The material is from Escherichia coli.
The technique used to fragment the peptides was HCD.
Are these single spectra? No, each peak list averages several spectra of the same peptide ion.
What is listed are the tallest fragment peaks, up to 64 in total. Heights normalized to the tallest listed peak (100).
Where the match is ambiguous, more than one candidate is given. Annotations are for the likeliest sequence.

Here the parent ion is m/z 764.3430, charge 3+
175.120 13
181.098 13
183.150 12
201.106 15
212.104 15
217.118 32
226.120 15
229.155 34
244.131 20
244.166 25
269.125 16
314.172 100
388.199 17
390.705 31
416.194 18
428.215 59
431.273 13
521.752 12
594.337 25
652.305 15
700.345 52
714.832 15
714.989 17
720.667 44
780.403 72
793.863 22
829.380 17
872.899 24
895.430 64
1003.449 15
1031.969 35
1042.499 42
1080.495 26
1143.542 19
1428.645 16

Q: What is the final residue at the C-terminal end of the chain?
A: K, lysine.

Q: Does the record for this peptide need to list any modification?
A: No, none to report.

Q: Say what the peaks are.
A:
a(2)	201.106
int. PGG	212.104
int. PGGG	269.125
y(6)++	390.705
int. PGGGF	416.194
y(3)	431.273
y(8)++	521.752
y(4)	594.337
y(13)++	714.832
y(22)+++	720.667
y(6)	780.403
y(15)++	793.863
y(16)++	829.380
y(17)++	872.899
y(7)	895.430
y(20)++	1003.449
y(21)++	1031.969
y(8)	1042.499
y(22)++	1080.495
y(9)	1143.542
y(13)	1428.645

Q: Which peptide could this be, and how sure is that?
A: MPGGGFSAGTGGGNTFDGEYQRK (very high)